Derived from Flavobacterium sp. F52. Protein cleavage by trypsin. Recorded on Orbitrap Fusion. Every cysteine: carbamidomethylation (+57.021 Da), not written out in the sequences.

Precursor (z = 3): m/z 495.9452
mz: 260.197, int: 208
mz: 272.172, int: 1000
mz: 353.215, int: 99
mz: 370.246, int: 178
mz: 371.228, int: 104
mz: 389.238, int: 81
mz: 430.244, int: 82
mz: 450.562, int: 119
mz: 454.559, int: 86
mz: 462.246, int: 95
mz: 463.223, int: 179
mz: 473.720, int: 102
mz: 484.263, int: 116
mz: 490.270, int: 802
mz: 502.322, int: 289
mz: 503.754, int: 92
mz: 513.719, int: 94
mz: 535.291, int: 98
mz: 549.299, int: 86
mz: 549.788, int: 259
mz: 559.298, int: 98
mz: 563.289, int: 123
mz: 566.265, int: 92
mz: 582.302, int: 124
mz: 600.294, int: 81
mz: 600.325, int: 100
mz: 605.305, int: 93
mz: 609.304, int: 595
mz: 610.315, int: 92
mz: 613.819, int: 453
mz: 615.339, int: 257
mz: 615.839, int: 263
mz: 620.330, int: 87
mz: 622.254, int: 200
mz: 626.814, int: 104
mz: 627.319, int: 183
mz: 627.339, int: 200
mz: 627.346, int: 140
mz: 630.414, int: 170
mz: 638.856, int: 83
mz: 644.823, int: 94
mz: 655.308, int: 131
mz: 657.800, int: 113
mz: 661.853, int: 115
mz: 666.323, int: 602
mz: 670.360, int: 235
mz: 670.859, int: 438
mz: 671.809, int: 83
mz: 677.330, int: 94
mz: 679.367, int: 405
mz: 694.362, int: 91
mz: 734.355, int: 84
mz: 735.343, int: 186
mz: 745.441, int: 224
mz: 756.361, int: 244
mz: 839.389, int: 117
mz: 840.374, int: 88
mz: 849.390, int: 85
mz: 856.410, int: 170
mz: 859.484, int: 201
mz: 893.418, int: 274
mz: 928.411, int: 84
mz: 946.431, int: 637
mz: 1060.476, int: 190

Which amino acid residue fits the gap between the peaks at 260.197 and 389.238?
A difference of 129.041 is observed; it matches glutamate (E), residue mass 129.043.

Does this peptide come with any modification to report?
Modifications to report: none.

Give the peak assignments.
y2 (260.197) | y3 (389.238) | y4 (502.322) | y5 (630.414) | y6 (745.441) | y7 (859.484) | y7 2+ (430.244) | y10 2+ (615.339) | y11 2+ (679.367) | b3 (370.246) | b5 (627.346) | b7 (856.410) | b9 2+ (549.299) | b10 2+ (613.819) | b11 2+ (670.360) | y3-H2O (371.228) | y9-H2O 2+ (549.788) | y11-NH3 2+ (670.859) | b3-NH3 (353.215) | b5-NH3 (610.315) | b7-NH3 (839.389) | b10-NH3 2+ (605.305) | b11-NH3 2+ (661.853) | p-NH3 3+ (490.270) | y10 2+ 13C (615.839)

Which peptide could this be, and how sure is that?
KQIQENDKLELK
Estimated confidence: 0.99

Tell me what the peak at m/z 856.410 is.
m/z 856.410 is assigned as b7, that is, the first 7 residues (KQIQEND), charge 1+.